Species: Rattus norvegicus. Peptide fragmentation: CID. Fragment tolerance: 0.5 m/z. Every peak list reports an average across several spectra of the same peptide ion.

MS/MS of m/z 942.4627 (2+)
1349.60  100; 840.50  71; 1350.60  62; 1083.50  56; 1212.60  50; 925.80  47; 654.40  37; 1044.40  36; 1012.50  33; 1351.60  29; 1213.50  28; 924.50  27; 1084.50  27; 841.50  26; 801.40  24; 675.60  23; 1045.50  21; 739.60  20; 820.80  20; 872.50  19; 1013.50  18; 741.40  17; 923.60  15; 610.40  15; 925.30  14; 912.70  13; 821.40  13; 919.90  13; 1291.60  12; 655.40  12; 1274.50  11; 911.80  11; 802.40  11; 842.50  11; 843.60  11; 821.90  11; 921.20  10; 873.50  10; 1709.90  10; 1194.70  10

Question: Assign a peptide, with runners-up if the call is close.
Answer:
#1 SGVYKHEAGDVMGGHAIR, high, 99%

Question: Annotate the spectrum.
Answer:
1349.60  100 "y13"; 840.50  71 "y8"; 1350.60  62 "y13 isotope"; 1083.50  56 "y11"; 1212.60  50 "y12"; 925.80  47 "?"; 654.40  37 "b6-H2O"; 1044.40  36 "b10"; 1012.50  33 "y10"; 1351.60  29 "?"; 1213.50  28 "y12 isotope"; 924.50  27 "?"; 1084.50  27 "y11 isotope"; 841.50  26 "y8 isotope"; 801.40  24 "b7"; 675.60  23 "y13(2+)"; 1045.50  21 "b10 isotope"; 739.60  20 "y14(2+)"; 820.80  20 "?"; 872.50  19 "b8"; 1013.50  18 "y10 isotope"; 741.40  17 "y7"; 923.60  15 "?"; 610.40  15 "y6"; 925.30  14 "?"; 912.70  13 "?"; 821.40  13 "y15(2+)"; 919.90  13 "?"; 1291.60  12 "?"; 655.40  12 "?"; 1274.50  11 "b12"; 911.80  11 "?"; 802.40  11 "b7 isotope"; 842.50  11 "?"; 843.60  11 "?"; 821.90  11 "?"; 921.20  10 "?"; 873.50  10 "b8 isotope"; 1709.90  10 "b17"; 1194.70  10 "?"

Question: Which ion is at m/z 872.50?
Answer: m/z 872.50 is labelled b8, which refers to the first 8 residues (SGVYKHEA), charge 1+.